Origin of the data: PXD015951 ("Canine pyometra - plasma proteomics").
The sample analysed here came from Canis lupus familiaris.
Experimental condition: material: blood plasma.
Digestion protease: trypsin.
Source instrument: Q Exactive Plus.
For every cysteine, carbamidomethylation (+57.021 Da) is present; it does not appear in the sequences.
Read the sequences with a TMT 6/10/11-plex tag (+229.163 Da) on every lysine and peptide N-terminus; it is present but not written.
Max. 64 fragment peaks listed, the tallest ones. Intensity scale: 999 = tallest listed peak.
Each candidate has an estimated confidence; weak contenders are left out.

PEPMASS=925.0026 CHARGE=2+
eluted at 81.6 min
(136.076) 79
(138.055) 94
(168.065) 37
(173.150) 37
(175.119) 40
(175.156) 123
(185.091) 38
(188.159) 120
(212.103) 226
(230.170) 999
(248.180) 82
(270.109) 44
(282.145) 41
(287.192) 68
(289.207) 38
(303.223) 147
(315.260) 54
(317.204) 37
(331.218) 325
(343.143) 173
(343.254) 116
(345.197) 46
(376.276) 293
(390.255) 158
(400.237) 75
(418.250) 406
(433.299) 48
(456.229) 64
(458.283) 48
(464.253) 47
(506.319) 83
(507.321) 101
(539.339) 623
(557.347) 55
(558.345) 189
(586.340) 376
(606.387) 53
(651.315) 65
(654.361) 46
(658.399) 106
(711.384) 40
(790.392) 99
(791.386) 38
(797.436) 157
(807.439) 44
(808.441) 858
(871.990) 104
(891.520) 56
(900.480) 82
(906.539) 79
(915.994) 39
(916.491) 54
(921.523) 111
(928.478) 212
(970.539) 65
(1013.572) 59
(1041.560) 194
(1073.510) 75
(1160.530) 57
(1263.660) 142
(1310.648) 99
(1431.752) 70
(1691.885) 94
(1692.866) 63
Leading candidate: TSPAPNMLPGDYK (confident, 99%)
Chemical formula: C77[13C]8H135N17[15N]2O24S
Calculated monoisotopic mass: 1847.9857 Da
Mass error: +2.7 ppm
Backbone bonds with an ion: 10 of 12
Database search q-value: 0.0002
Precursor neutral mass: 1847.991 Da
Order not fixed by the main ion series: P3-A4, P5-N6
Annotated peaks: imm Y (136.076); internal SP (185.091); internal PN (212.103); cleaved tag (230.170); internal PGD (270.109); a1 (303.223); b1 (331.218); internal PNM (343.143); y1 (376.276); a2 (390.255); b2-H2O (400.237); b2 (418.250); internal PNML (456.229); y2 (539.339); a4 (558.345); b4 (586.340); y3 (654.361); y4 (711.384); b6 (797.436); y5 (808.441); a7 (900.480); precursor-H2O++ (915.994); precursor-NH3++ (916.491); y6 (921.523); b7 (928.478); a8 (1013.572); b8 (1041.560); y9 (1263.660); y11 (1431.752)